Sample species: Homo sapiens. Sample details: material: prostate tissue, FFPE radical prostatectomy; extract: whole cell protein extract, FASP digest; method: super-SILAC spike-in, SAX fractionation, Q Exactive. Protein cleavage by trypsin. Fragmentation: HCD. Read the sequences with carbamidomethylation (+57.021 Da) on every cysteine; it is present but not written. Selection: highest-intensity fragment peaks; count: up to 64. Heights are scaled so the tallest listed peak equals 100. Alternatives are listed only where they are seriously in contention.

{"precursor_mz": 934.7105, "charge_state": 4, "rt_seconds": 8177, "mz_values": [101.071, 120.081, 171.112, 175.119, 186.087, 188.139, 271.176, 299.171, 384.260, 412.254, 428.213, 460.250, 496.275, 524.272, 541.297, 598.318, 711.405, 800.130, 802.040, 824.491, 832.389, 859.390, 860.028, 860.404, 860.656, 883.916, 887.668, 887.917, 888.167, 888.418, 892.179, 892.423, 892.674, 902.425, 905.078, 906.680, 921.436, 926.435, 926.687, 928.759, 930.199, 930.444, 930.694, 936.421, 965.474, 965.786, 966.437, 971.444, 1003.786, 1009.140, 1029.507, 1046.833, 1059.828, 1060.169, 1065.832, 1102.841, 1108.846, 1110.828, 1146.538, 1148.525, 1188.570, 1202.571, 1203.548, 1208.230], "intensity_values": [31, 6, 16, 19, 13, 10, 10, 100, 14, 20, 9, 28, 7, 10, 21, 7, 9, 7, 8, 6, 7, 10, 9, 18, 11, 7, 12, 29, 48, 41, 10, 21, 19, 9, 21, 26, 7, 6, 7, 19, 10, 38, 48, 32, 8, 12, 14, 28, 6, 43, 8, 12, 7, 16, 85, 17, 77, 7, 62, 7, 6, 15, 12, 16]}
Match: LGQLEGLLQAHGDEGCGACGGVQEELGRLRDGVER [probable]
Modified residues: only the fixed ones; Chemical formula: C152H251N51O55S2; Share of listed intensity explained: 68%; From protein: EMILIN-1 (EMILIN1, Q9Y6C2); Observed mass: 3734.813 Da; Residues whose order the peaks leave open: G12-D13, E14-C16, G17-A18, C19-D31, G32-E34
Fragment assignments:
101.071 → Imm-Q
171.112 → b2+
175.119 → y1+
186.087 → internal GQ
271.176 → a3+
299.171 → b3+
384.260 → a4+
412.254 → b4+
428.213 → internal GQLE
460.250 → y4+
524.272 → b5-NH3+
541.297 → b5+
598.318 → b6+
711.405 → b7+
802.040 → y22+++
824.491 → b8+
859.390 → y24+++
892.179 → y33++++
892.423 → y33++++ iso1
892.674 → y33++++ iso2
905.078 → y25+++
928.759 → y26+++
930.199 → precursor-H2O++++
930.444 → precursor-NH3++++
930.694 → precursor-NH3++++ iso1
965.474 → y17++
971.444 → y27+++
1009.140 → y28+++
1029.507 → y19++
1046.833 → y29+++
1065.832 → y30+++
1108.846 → y31+++
1146.538 → y32+++
1202.571 → y22++
1208.230 → y34+++